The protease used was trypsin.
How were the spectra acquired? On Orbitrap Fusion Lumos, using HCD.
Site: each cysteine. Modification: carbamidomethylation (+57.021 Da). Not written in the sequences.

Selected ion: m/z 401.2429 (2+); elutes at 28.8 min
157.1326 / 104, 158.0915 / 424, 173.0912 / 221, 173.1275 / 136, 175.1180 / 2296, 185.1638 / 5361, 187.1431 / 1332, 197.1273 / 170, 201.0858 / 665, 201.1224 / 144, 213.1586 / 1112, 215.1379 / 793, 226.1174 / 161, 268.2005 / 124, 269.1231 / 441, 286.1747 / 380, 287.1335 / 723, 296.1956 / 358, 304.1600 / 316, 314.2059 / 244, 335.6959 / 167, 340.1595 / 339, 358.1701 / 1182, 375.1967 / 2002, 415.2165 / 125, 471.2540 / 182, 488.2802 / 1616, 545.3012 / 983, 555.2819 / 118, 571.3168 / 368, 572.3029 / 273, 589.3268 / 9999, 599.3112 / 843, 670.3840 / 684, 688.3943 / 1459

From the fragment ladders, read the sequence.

The uncharged mass of the precursor at m/z 401.2429 (2+) is 800.471 Da.

y ladder as read from the C-terminus, with water plus a proton (19.018) as the base:
y1 175.1180: +156.1002 = R
y2 304.1600: +129.0420 = E
y3 375.1967: +71.0367 = A
y4 488.2802: +113.0835 = L/I
y5 589.3268: +101.0466 = T
y6 688.3943: +99.0675 = V
Last y ion to MH+: 113.08 = L/I

The b ions, taken from the N-terminus, build up from a proton (1.007):
b2 213.1586: +212.1513 = a gap that could be L/I + V
b3 314.2059: +101.0473 = T

The match is LVTLAER (calculated mass 800.476 Da). Caveat: nothing in these steps tells L from I.

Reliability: 99%
Identified fragments:
158.0915  y1-NH3
173.0912  internal AE-CO
173.1275  internal VT-CO
175.1180  y1
185.1638  a2
187.1431  internal TL-CO
197.1273  internal TL-H2O
201.0858  internal AE
201.1224  internal VT
213.1586  b2
215.1379  internal TL
286.1747  internal TLA
287.1335  y2-NH3
296.1956  b3-H2O
304.1600  y2
314.2059  b3
335.6959  y6-H2O++
358.1701  y3-NH3
375.1967  y3
415.2165  internal TLAE
471.2540  y4-NH3
488.2802  y4
571.3168  y5-H2O
572.3029  y5-NH3
589.3268  y5
670.3840  y6-H2O
688.3943  y6